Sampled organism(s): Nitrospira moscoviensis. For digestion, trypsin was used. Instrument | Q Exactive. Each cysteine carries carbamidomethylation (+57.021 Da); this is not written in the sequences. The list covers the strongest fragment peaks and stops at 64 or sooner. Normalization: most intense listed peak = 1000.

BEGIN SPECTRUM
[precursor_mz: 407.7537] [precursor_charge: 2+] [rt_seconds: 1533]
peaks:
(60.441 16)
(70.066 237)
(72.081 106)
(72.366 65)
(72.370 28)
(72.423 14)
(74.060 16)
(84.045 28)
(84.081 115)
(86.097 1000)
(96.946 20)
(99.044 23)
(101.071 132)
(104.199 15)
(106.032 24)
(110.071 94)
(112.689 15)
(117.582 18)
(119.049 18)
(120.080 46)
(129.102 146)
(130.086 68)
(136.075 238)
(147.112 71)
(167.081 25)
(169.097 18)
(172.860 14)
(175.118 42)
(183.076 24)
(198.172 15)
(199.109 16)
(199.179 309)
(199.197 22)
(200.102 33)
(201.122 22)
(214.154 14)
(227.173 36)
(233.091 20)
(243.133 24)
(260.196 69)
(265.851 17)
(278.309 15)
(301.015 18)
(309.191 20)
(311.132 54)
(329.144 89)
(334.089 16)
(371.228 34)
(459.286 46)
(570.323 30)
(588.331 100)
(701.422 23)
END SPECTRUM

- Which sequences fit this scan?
  1) LIEAQLK (confidence 99%)

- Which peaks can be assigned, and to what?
  84.045 -> immonium E-H2O, 84.081 -> immonium K-NH3, 86.097 -> immonium L/I, 101.071 -> immonium Q, 129.102 -> y1-H2O, 130.086 -> y1-NH3, 147.112 -> y1, 199.179 -> a2, 200.102 -> int. AQ, 227.173 -> b2, 243.133 -> int. IE, 260.196 -> y2, 311.132 -> int. EAQ-H2O, 329.144 -> int. EAQ, 371.228 -> y3-NH3, 459.286 -> y4, 570.323 -> y5-H2O, 588.331 -> y5, 701.422 -> y6

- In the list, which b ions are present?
  b2.

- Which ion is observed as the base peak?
  m/z 86.097 is immonium L/I: the immonium ion of leucine or isoleucine.

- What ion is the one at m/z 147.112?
  Peak at m/z 147.112, assigned y1: the last residue (K), charge 1+.

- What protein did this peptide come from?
  Histidinol dehydrogenase (hisD, A0A0K2G8J1), residues 282 to 288.